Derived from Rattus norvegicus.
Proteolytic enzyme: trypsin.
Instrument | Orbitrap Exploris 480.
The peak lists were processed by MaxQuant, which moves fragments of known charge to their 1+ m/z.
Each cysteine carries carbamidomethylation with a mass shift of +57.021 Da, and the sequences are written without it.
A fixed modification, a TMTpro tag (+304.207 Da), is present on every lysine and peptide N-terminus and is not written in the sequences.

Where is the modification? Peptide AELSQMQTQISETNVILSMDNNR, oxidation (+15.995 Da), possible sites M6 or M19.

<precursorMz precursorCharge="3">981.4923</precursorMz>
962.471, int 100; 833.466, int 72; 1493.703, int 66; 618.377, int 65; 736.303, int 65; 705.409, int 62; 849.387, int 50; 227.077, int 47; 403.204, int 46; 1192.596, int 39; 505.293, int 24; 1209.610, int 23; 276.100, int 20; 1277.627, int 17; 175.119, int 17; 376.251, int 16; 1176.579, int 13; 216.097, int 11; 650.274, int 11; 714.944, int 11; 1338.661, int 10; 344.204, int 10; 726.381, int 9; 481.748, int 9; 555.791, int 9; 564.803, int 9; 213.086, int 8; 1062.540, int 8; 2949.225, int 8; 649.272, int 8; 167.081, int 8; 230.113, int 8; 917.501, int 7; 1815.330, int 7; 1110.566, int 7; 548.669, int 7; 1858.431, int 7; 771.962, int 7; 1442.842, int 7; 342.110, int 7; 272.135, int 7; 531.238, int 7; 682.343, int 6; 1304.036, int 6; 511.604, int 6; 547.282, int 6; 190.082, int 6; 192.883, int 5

When tested against y6 at 736.303, y7 at 849.387 and y8 at 962.471, the placement at M6 holds and the placement at M19 does not. Modified at M6: AELSQM[+15.9949]QTQISETNVILSMDNNR.

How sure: 0.99
Peak identities:
175.12: y1
216.10: int(SQ)
230.11: int(QT)
272.14: y2-NH3
276.10: int(QM[+15.9949])
376.25: b1
403.20: y3
505.29: b2
618.38: b3
649.27: y5
705.41: b4
736.30: y6
833.47: b5
849.39: y7
962.47: y8
1209.61: b8